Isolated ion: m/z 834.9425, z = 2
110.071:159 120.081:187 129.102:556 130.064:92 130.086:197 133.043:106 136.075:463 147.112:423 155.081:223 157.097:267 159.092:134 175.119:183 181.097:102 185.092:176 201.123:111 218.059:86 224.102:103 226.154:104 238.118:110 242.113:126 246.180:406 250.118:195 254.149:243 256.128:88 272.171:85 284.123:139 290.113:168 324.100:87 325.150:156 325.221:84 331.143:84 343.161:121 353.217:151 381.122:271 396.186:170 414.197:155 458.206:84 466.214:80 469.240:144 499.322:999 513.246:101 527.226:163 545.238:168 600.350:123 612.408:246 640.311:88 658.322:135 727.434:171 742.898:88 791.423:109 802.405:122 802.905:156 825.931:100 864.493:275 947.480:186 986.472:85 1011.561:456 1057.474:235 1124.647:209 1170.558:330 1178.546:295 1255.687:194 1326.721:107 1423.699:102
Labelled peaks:
147.112	y1 +K
246.180	y2 +V
499.322	y5 +PGV
612.408	y6 +I
727.434	y7 +D
864.493	y8 +H
1011.561	y9 +F
1124.647	y10 +I
1255.687	y11 +M
1326.721	y12 +A
742.898	y14++ +GT
791.423	y15++ +P
185.092	b2 +SP
242.113	b3 +G
343.161	b4 +T
414.197	b5 +A
545.238	b6 +M
658.322	b7 +I
1057.474	b10 +FHD
1170.558	b11 +I
1423.699	b14 +PGV
129.102	y1-H2O
130.086	y1-NH3
224.102	b3-H2O
325.150	b4-H2O
396.186	b5-H2O
527.226	b6-H2O
640.311	b7-H2O
157.097	a2
825.931	prec-H2O++
155.081	int. PG
238.118	int. PGT-H2O
254.149	int. PGV
256.128	int. PGT
353.217	int. PGVV
458.206	int. PGTAM
513.246	int. IFHD
110.071	immonium H
120.081	immonium F
Rank 1: SPGTAMIFHDIPGVVK [99%]
PTMs: none
Intensity explained: 69%
Organism: Homo sapiens
Neutral mass: 1667.870 Da

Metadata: Sample origin: Homo sapiens. Sample details: material: ejaculated spermatozoa. Proteins were cut into peptides with trypsin. For these spectra the fragmentation method was HCD.